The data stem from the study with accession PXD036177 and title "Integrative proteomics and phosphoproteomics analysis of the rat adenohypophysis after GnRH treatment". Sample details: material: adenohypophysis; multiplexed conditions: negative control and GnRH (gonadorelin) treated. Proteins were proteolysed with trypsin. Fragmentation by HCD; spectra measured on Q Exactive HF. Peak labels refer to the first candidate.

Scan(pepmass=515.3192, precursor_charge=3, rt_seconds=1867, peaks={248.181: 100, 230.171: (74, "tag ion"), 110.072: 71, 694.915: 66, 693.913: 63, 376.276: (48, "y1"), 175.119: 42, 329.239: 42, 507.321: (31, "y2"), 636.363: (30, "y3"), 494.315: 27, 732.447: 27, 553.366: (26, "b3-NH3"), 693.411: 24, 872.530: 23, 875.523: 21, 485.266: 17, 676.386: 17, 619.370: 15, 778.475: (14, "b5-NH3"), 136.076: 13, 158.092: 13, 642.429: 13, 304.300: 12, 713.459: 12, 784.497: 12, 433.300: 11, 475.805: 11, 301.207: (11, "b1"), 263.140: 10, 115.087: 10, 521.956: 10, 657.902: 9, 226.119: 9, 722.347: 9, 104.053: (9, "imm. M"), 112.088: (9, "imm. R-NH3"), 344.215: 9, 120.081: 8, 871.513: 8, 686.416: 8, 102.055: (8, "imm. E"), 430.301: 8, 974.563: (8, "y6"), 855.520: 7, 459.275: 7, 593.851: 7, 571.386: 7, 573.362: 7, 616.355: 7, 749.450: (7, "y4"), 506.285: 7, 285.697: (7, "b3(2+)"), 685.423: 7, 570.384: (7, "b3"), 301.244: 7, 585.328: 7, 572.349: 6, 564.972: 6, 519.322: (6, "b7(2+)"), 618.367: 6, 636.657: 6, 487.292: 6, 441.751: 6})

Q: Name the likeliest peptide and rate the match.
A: [+229.1629]-AIRPQIEMK[+229.1629] 99%